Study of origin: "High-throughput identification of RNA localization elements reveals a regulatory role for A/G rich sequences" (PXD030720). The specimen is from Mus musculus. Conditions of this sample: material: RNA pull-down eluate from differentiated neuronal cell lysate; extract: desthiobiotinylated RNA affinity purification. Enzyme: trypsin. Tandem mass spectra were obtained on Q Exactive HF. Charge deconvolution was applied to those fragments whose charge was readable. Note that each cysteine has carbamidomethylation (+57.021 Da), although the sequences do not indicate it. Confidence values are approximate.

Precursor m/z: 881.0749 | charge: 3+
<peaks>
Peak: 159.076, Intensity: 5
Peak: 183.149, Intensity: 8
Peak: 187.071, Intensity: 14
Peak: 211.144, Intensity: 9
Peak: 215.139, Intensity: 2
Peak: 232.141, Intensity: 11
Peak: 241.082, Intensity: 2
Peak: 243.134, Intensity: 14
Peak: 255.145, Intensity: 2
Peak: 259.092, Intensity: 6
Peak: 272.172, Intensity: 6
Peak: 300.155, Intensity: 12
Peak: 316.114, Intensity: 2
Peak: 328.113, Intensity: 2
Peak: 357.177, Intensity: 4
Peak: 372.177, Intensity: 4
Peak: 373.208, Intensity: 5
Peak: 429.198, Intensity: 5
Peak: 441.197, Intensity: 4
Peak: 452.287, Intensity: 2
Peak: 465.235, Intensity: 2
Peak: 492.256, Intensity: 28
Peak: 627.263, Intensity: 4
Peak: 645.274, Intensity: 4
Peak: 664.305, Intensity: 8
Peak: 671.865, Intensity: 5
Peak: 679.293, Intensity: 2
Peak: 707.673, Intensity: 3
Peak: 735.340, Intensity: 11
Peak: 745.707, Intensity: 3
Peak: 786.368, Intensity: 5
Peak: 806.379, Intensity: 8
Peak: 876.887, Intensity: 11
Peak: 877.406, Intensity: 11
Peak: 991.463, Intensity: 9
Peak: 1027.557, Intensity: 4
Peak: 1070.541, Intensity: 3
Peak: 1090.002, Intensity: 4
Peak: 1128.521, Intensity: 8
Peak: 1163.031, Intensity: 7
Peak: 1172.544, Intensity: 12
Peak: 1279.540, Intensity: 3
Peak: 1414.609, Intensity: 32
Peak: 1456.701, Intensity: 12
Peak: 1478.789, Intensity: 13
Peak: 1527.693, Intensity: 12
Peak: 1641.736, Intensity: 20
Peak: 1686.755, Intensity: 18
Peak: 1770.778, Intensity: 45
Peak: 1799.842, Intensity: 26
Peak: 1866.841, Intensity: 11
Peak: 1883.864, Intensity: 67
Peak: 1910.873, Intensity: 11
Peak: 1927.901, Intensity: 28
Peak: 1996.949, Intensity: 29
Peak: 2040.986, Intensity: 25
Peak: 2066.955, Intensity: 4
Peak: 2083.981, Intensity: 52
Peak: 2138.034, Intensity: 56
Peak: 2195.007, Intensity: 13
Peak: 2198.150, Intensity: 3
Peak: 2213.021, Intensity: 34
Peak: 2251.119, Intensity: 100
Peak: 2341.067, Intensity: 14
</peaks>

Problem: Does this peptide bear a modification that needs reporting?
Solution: No, none to report.

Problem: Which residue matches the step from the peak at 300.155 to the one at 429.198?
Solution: The match is glutamate (E): gap 129.043, residue mass 129.043.

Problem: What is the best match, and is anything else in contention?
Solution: GEIEESIIENLGNDHNAAAGDGYPR [99%]

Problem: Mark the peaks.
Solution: 159.076 is a(2)+, 187.071 is b(2)+, 215.139 is int(EI-CO), 241.082 is int(EE-H2O), 243.134 is int(EI), 255.145 is y(2)-NH3+, 259.092 is int(EE), 272.172 is y(2)+, 300.155 is b(3)+, 357.177 is int(IEN), 372.177 is int(EIE), 429.198 is b(4)+, 492.256 is y(4)+, 627.263 is b(6)-H2O+, 645.274 is b(6)+, 664.305 is y(6)+, 679.293 is y(13)++, 735.340 is y(7)+, 806.379 is y(8)+, 876.887 is y(17)-H2O++, 991.463 is y(10)+, 1128.521 is y(11)+, 1163.031 is y(22)-NH3++, 1414.609 is y(14)+, 1527.693 is y(15)+, 1641.736 is y(16)+, 1770.778 is y(17)+, 1866.841 is y(18)-NH3+, 1883.864 is y(18)+, 1996.949 is y(19)+, 2066.955 is y(20)-NH3+, 2083.981 is y(20)+, 2195.007 is y(21)-H2O+, 2213.021 is y(21)+

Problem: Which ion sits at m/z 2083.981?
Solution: The peak at m/z 2083.981 is assigned to y(20)+, which represents the last 20 residues (SIIENLGNDHNAAAGDGYPR), charge 1+.